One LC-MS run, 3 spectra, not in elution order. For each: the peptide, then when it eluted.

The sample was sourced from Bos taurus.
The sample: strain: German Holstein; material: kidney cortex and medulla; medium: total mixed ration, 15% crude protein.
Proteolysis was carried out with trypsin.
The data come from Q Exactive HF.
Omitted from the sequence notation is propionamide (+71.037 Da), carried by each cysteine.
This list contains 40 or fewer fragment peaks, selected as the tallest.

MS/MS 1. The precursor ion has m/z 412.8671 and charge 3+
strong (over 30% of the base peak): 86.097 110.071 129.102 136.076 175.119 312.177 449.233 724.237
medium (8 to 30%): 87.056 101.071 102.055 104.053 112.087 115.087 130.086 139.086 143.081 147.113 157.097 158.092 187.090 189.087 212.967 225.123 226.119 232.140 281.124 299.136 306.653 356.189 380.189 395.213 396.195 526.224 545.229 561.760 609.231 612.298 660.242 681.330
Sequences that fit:
1) PQNADVYHHR (confidence 99%)
Ions assigned: 87.056 [imm(N)], 101.071 [imm(Q)], 110.071 [imm(H)], 112.087 [imm(R-NH3)], 136.076 [imm(Y)], 158.092 [y1-NH3+], 175.119 [y1+], 225.123 [y3++], 226.119 [b2+], 306.653 [y4++], 312.177 [y2+], 356.189 [y5++], 449.233 [y3+], 526.224 [b5+], 561.760 [y9-NH3++], 612.298 [y4+]
Retention time: 8.7 min

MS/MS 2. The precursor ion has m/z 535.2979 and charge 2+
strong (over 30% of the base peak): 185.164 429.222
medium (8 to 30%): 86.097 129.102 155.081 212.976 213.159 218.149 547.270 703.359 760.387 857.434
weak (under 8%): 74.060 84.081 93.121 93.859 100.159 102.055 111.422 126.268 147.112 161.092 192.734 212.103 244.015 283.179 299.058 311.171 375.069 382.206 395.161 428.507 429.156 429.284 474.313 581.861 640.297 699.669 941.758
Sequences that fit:
1) LVPGGVAEEAK (confidence 99%)
Ions assigned: 84.081 [imm(K-NH3)], 86.097 [imm(L/I)], 102.055 [imm(E)], 129.102 [y1-H2O+], 147.112 [y1+], 155.081 [internal-PG], 185.164 [a2+], 212.103 [internal-PGG], 213.159 [b2+], 218.149 [y2+], 311.171 [internal-VPGG], 382.206 [internal-PGGVA], 429.222 [y9++], 547.270 [y5+], 703.359 [y7+], 760.387 [y8+], 857.434 [y9+]
Retention time: 27.6 min

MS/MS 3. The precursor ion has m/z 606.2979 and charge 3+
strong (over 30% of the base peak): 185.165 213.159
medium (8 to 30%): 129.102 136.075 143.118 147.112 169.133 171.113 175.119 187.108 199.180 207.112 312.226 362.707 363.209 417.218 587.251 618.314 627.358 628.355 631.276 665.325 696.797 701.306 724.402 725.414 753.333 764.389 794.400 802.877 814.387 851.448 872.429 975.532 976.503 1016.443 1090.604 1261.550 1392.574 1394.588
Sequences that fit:
1) VIVLMGSTSDLNHCEK (confidence 90%)
Ions assigned: 129.102 [y1-H2O+], 147.112 [y1+], 185.165 [a2+], 213.159 [b2+], 312.226 [b3+], 587.251 [y4+], 631.276 [y11++], 696.797 [y12++], 701.306 [y5+], 753.333 [y13++], 802.877 [y14++], 814.387 [y6+], 1016.443 [y8+], 1261.550 [y11+], 1392.574 [y12+]
Retention time: 45.0 min